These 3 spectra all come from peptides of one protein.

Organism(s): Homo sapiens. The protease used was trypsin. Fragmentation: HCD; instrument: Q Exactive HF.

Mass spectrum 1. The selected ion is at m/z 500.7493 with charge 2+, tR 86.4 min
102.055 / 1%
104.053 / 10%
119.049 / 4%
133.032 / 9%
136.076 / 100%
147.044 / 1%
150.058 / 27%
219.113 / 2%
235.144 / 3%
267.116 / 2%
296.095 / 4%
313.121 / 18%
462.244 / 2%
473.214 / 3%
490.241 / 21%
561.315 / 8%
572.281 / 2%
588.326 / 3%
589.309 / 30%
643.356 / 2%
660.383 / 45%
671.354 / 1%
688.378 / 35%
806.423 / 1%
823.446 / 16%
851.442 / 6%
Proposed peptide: RGFEVVYM
Estimated confidence: secure, 99%
Matched peaks:
136.076	Imm-Y
660.383	a6
688.378	b6
589.309	b5
150.058	y1
490.241	b4
313.121	y2
823.446	a7
104.053	Imm-M
561.315	a5
851.442	b7
473.214	b4-NH3
462.244	a4
572.281	b5-NH3
102.055	Imm-E
671.354	b6-NH3

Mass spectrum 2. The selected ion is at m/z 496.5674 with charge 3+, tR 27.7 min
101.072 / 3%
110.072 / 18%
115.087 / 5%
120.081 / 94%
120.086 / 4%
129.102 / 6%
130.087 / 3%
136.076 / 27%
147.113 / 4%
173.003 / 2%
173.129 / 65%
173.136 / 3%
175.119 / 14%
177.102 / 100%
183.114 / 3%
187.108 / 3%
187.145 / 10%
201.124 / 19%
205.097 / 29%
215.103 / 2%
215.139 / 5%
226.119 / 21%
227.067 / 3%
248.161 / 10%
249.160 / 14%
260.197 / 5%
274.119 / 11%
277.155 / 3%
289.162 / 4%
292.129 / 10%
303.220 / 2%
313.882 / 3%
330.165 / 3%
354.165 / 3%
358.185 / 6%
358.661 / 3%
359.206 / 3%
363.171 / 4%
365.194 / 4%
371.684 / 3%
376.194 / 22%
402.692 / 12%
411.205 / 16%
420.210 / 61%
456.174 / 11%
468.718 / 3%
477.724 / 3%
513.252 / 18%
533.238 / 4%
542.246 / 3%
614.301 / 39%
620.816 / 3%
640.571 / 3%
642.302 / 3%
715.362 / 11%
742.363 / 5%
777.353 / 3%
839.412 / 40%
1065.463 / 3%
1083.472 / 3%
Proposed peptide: GFSLEDPQTHSNR
Estimated confidence: secure, 99%
Matched peaks:
177.102	a2
120.081	Imm-F
173.129	internal SL-CO
420.210	y7++
839.412	y7
614.301	y5
205.097	b2
376.194	y3
226.119	internal PQ
201.124	internal SL
513.252	y4
110.072	Imm-H
411.205	y7-H2O++
175.119	y1
274.119	b3-H2O
292.129	b3
358.185	y3-H2O
742.363	y6
363.171	y6-NH3++
533.238	y9-H2O++
289.162	y2
477.724	y8++
468.718	y8-H2O++
542.246	y9++
642.302	y11++
101.072	Imm-Q
330.165	internal SLE
183.114	internal SL-H2O
1065.463	y9-H2O
371.684	y6++

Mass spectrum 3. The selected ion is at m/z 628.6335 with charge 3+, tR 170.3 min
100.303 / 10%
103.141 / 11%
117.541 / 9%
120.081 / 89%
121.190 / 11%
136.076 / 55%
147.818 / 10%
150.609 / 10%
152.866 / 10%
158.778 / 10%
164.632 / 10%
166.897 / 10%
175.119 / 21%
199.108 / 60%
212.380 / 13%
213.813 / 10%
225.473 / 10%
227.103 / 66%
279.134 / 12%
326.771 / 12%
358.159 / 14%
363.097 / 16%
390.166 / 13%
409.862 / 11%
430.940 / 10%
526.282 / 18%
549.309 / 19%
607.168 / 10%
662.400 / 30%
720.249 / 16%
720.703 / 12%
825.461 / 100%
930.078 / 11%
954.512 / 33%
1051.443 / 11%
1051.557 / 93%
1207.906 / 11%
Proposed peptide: DSC(+57.02)DELIPEYLNFIR
Estimated confidence: secure, 99%
Matched peaks:
825.461	y6
1051.557	y8
120.081	Imm-F
227.103	internal PE
199.108	internal PE-CO
136.076	Imm-Y
954.512	y7
662.400	y5
175.119	y1
549.309	y4
526.282	y8++
363.097	b3
720.249	b6
358.159	internal DEL
390.166	internal PEY
607.168	b5

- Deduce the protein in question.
  Heat shock protein HSP 90-beta (HSP90AB1, P08238).

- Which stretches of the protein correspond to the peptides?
  DSCDELIPEYLNFIR (364-378), RGFEVVYM (506-513), GFSLEDPQTHSNR (667-679).

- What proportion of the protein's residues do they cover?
  Sequence coverage is 5% (36 of 724 residues).